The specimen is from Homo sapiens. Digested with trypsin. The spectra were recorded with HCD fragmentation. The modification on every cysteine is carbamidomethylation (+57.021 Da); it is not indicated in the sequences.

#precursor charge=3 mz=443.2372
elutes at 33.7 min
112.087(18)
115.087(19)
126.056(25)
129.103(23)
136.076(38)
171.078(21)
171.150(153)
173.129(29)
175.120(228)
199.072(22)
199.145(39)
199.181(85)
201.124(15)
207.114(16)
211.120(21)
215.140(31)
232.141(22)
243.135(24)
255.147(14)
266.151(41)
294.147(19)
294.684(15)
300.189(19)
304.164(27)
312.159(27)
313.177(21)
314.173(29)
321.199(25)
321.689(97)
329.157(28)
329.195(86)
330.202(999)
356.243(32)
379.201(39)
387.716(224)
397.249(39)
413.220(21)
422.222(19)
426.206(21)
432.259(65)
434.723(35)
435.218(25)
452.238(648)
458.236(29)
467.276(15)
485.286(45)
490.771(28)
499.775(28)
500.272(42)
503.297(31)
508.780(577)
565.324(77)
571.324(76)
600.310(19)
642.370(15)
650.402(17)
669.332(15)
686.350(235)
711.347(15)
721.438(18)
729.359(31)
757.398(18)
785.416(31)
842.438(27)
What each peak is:
* 175.120 = y1
* 304.164 = y2
* 432.259 = y3
* 294.684 = y4(2+)
* 330.202 = y5(2+)
* 387.716 = y6(2+)
* 452.238 = y7(2+)
* 508.780 = y8(2+)
* 565.324 = y9(2+)
* 199.072 = b2
* 312.159 = b3
* 642.370 = y5-NH3
* 321.199 = y5-H2O(2+)
* 321.689 = y5-NH3(2+)
* 757.398 = y6-NH3
* 379.201 = y6-NH3(2+)
* 499.775 = y8-H2O(2+)
* 500.272 = y8-NH3(2+)
* 294.147 = b3-H2O
* 171.078 = a2
* 173.129 = internal-SL-CO
* 201.124 = internal-SL
* 215.140 = internal-IE-CO
* 243.135 = internal-IE
* 356.243 = internal-ARK
* 485.286 = internal-ARKE
* 112.087 = imm. R-NH3
Sequence: [-17.0265]-QSLIEDARKER
Conf.: almost certain, 99%
Next best: -
Modified residues: cyclisation to pyroglutamate on the N-terminus
Formula: C55H94N18O20
Calculated mass: 1326.6892 Da
Precursor error: +0.4 ppm
Explained intensity: 70%
Protein: Tyrosine 3-monooxygenase (TH, P07101)
Protein's organism: Homo sapiens
Measured neutral mass: 1326.690 Da